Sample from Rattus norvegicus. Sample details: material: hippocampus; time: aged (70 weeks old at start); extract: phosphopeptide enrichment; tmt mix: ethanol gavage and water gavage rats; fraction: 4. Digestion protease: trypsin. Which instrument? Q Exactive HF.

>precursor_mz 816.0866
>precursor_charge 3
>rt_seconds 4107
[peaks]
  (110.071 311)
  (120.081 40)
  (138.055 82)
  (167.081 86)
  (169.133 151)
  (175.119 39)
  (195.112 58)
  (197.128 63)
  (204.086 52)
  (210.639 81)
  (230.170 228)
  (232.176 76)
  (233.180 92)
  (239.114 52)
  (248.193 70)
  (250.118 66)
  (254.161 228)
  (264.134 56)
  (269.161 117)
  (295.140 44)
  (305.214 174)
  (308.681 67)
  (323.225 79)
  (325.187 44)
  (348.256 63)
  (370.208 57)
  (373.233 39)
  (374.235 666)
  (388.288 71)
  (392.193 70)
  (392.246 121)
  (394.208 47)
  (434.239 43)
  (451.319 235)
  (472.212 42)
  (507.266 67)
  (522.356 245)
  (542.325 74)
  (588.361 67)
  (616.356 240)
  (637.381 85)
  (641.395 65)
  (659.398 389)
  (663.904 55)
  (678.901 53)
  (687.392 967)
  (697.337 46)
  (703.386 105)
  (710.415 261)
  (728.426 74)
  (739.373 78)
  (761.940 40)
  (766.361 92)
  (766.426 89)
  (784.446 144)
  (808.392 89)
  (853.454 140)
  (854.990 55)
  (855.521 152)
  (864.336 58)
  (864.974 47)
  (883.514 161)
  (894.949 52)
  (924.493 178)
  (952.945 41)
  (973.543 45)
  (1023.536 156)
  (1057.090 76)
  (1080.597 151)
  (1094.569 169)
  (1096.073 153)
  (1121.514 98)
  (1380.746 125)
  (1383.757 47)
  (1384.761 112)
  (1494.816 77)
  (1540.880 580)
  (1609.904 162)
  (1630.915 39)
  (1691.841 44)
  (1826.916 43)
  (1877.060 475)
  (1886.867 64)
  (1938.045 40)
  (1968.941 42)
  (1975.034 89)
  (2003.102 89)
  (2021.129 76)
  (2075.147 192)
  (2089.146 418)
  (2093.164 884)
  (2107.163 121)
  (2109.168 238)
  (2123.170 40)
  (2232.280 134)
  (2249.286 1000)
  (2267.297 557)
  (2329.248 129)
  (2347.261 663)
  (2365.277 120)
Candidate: [+304.2071]-S[+79.9663]PAVS[+79.9663]PSK[+304.2071]ASEDAK[+304.2071] (prob. 0.55) / [+304.2071]-S[+79.9663]PAVSPS[+79.9663]K[+304.2071]ASEDAK[+304.2071] (prob. 0.45)
From protein: Beta-adducin (Add2, Q05764)
Neutral mass: 2445.238 Da
Marked peaks for the first candidate: y9 at 1540.880 | y13-H3PO4 at 1877.060 | y2 at 522.356 | y1 at 451.319 | y6 at 924.493 | whole tag at 305.214 | y10-H3PO4 at 1609.904 | y5 at 853.454 | b5-H3PO4 at 808.392 | y4 at 766.426 | y13 at 1975.034 | y3 at 637.381 | b4 at 739.373 | b3-H3PO4 at 542.325 | b4-H3PO4 at 641.395 | y11-H3PO4(2+) at 854.990 | y7(2+) at 678.901 | b12-H3PO4 at 1826.916 | b1 at 472.212 | y9-H2O(2+) at 761.940